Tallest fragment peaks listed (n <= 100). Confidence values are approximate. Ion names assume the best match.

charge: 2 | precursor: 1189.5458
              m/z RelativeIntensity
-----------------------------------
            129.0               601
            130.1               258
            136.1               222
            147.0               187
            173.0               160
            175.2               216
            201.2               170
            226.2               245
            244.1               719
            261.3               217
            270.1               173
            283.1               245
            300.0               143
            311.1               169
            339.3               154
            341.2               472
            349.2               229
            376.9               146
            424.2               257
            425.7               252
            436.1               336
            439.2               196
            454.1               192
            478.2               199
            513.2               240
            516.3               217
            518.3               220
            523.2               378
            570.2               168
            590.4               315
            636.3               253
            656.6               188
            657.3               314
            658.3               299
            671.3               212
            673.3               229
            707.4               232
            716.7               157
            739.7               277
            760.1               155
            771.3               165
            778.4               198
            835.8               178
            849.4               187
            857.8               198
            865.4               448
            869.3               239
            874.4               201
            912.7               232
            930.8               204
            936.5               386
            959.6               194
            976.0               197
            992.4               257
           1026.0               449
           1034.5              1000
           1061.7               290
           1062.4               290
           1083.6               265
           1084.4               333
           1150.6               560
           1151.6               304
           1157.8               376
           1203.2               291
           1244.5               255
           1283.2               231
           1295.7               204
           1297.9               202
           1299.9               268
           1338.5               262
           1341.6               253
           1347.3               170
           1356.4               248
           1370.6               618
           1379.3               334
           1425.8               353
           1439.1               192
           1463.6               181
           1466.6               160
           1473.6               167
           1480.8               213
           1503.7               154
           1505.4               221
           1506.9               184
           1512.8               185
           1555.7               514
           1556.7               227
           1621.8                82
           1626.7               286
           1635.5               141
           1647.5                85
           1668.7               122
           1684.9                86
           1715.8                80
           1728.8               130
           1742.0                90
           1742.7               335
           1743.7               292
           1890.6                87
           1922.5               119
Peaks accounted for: y1 +K (147.0), y3 +SD (349.2), y4 +S (436.1), y6 +LS (636.3), y7 +A (707.4), y8 +A (778.4), y9 +S (865.4), y10 +A (936.5), y11 +F (1083.6), y14 +SEA (1370.6), y16 +GQ (1555.7), y17 +A (1626.7), y21++ (1034.5), b2 +FY (311.1), b17 (1742.7), y1-H2O (129.0), y2-H2O (244.1), a2 (283.1), y5 or b4 (523.2), immonium Y (136.1), y16 isotope (1556.7), b17 isotope (1743.7)
Likeliest peptide: FYPDQTAGQSEAFASAALSSSDK (99%)
Mods: none; Theoretical neutral mass: 2377.0710 Da; Precursor error: +2.5 ppm; Bonds covered: 13 of 22; Measured neutral mass: 2377.077 Da; Residues whose order the peaks leave open: F1-Y2, P3-T6, G8-Q9, S10-A12, L18-S19, S21-D22

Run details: Sample source (organism): Xenopus laevis. Recorded for this sample: material: egg extract; extract: biotinylated H3.3 N-terminal tail peptide pull-down, streptavidin beads. Cleaved with trypsin. Fragmentation: HCD; instrument: Orbitrap Fusion. MS2 resolution: low (0.5 m/z tolerance).